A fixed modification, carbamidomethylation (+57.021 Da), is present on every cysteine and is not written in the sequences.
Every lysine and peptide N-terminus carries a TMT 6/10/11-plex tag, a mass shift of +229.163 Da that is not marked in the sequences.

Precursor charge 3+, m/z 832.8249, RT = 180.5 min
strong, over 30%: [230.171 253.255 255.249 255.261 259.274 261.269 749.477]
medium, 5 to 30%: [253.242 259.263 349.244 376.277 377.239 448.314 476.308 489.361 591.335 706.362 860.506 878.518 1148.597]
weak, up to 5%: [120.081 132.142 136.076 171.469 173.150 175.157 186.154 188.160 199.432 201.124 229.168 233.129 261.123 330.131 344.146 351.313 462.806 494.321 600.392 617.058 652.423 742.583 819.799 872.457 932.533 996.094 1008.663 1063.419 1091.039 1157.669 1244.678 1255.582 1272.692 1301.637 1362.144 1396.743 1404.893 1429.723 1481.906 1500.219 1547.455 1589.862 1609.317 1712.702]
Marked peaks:
y1 +K	376.277
y2 +L	489.361
y3 +Y	652.423
y4 +P	749.477
y5 +E	878.518
b1 +F	377.239
b2 +V	476.308
b3 +N[Deamidated]	591.335
b4 +D	706.362
b6 +LL	932.533
b8 +TD	1148.597
y5-H2O	860.506
a1	349.244
a2	448.314
internal-VN[Deamidated]D	330.131
internal-N[Deamidated]DL	344.146
internal-KLE	600.392
imm F	120.081
imm Y	136.076
intact tag	230.171
Interpretation: FVN[Deamidated]DLLTDKLEPYLK (0.99)
Calculated monoisotopic mass: 2495.4496 Da; Explained intensity: 34%; Backbone bonds with an ion: 11 of 14; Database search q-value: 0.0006; From protein: Protein disulfide-isomerase (MGAL_10B041861, A0A8B6G1S8); Location: 338-352; Species: Mytilus galloprovincialis; Observed mass: 2495.453 Da

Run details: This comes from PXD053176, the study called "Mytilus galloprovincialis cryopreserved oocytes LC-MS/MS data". Organism(s): Mytilus galloprovincialis. Digestion protease: trypsin. Spectrometer: LTQ Orbitrap Elite.